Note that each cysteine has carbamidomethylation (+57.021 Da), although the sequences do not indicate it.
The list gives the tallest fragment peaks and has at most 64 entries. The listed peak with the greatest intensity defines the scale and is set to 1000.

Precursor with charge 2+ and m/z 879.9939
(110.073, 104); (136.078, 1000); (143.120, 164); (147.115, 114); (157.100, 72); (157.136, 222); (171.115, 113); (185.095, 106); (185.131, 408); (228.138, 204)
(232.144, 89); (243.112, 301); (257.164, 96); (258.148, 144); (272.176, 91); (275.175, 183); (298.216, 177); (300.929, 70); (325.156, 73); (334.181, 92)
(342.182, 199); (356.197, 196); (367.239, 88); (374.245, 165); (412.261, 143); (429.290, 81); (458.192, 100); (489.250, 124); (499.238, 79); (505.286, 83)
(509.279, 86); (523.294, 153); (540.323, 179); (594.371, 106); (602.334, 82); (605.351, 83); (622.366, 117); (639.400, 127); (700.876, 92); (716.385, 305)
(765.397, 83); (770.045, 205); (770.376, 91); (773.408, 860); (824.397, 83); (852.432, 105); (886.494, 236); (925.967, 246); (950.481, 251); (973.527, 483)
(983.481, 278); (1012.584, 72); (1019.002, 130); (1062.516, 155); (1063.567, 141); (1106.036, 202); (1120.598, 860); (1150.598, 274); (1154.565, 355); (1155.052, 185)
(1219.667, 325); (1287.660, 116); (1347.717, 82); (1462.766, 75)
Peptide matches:
- ALLNQVFSLGPNMVQK	high, 99%
Modified residues: none | Elemental formula: C79H131N21O22S | Precursor mass error: +13.3 ppm | Share of listed intensity explained: 55% | Bond coverage: 13 of 15 | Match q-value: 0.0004 | From protein: Thiol reductant ABC exporter subunit CydD (cydD, A0AAW8R6M4) | Protein positions: 92-107 | Species: Carnobacterium divergens | Measured neutral mass: 1757.973 Da
Ion assignments: 147.115 y1; 275.175 y2; 374.245 y3; 505.286 y4; 716.385 y6; 773.408 y7; 886.494 y8; 973.527 y9; 1120.598 y10; 1219.667 y11; 1347.717 y12; 185.131 b2; 298.216 b3; 412.261 b4; 540.323 b5; 257.164 y2-H2O; 258.148 y2-NH3; 523.294 b5-NH3; 622.366 b6-NH3; 157.136 a2; 143.120 LG-CO internal; 171.115 LG internal; 228.138 LN internal; 243.112 NQ internal; 334.181 VFS internal; 342.182 NQV internal; 356.197 LNQ internal; 489.250 NQVF internal

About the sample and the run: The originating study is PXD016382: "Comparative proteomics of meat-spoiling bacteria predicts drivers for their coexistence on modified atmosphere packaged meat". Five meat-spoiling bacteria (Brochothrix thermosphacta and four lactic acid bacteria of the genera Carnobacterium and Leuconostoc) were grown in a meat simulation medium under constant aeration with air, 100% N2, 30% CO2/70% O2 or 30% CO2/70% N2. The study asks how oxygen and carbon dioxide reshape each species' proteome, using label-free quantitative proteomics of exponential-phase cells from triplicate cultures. Sample conditions: material: bacterial cells; medium: meat simulation medium; time: exponential growth phase. The digesting enzyme was trypsin. The measurements used Q Exactive HF-X as the mass spectrometer and HCD for fragmentation.